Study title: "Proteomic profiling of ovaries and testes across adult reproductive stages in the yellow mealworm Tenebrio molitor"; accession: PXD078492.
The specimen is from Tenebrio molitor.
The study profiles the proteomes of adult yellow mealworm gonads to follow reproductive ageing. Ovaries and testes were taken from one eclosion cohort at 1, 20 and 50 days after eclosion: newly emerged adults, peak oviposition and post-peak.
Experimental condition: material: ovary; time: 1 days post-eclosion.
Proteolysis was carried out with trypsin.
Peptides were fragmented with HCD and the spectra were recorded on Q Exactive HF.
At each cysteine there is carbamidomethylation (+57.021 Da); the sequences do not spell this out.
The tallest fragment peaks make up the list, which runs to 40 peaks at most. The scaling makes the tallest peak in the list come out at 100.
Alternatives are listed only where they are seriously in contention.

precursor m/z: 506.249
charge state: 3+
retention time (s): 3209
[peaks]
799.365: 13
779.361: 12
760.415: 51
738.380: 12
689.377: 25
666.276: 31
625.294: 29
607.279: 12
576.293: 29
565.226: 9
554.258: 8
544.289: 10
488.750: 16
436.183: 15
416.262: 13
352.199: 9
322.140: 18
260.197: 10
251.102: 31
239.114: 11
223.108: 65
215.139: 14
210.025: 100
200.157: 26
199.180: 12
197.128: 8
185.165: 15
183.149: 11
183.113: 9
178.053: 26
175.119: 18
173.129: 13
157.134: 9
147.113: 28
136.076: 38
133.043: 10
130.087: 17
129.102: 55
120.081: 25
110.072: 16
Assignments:
* 129.102 = y1-H2O
* 666.276 = y5
* 625.294 = b6
* 147.113 = y1
* 130.087 = y1-NH3
* 110.072 = immonium H
* 436.183 = y3
* 779.361 = y6
* 738.380 = b7
* 607.279 = b6-H2O
* 239.114 = b2
* 133.043 = immonium C(cam)
* 352.199 = b3
* 565.226 = y4
* 554.258 = b5
What it could be: {"THISDALLTECEK": "firm, 99%"}
Modified residues: only the fixed ones | Formula: C63H105N17O24S | Calculated mass: 1515.7239 Da | Bonds covered: 9 of 12 | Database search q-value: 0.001 | Protein match: Chemosensory protein CSP6 mRNA (A0A0C5D652) | Neutral mass: 1515.725 Da | Order taken from the database: T1-H2, S4-D5, C11-E12